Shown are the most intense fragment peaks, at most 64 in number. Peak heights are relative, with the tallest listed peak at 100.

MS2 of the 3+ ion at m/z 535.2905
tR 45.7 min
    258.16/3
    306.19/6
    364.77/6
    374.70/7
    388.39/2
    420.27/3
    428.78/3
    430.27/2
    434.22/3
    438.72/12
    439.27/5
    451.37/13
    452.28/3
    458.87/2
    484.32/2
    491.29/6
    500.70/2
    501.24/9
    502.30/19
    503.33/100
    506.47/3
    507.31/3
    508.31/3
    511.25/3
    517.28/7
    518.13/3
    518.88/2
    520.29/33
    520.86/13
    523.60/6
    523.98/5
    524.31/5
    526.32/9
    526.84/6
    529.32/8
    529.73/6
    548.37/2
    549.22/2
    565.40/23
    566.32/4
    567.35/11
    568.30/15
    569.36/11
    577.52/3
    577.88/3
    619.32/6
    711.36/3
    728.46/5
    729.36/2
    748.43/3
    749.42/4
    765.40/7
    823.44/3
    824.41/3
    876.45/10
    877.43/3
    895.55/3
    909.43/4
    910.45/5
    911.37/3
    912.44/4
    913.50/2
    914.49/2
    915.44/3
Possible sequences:
* [+304.2071]-DAQEQYNK[+304.2071] (confidence 0.99)
Error: -0.1 ppm
Bond coverage: 7 of 7
Protein's organism: Homo sapiens
Order taken from the database: none
Annotated peaks:
- y1, 451.37
- y2, 565.40
- y3, 728.46
- y4^2, 428.78
- b1, 420.27
- b2, 491.29
- b3, 619.32
- b4, 748.43
- b5, 876.45
- b5^2, 438.72
- b6^2, 520.29
- b7-H2O^2, 568.30
- precursor-H2O^3, 529.32
- y1 13C, 452.28
- y2 13C, 566.32
- y3 13C, 729.36
- b5 13C, 877.43

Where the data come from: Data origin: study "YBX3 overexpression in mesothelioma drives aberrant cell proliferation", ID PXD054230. Species: Homo sapiens. Sample details: material: cultured cells; extract: OOPS interface (RNA-bound proteins); mixed conditions: mesothelioma patient-derived cell lines 7T, 8T, 13T and healthy primary control cells. enzyme=trypsin. The fragmentation method was CID, and the measurements were made on Orbitrap Fusion Lumos. Fragment m/z values are accurate only to about 0.5.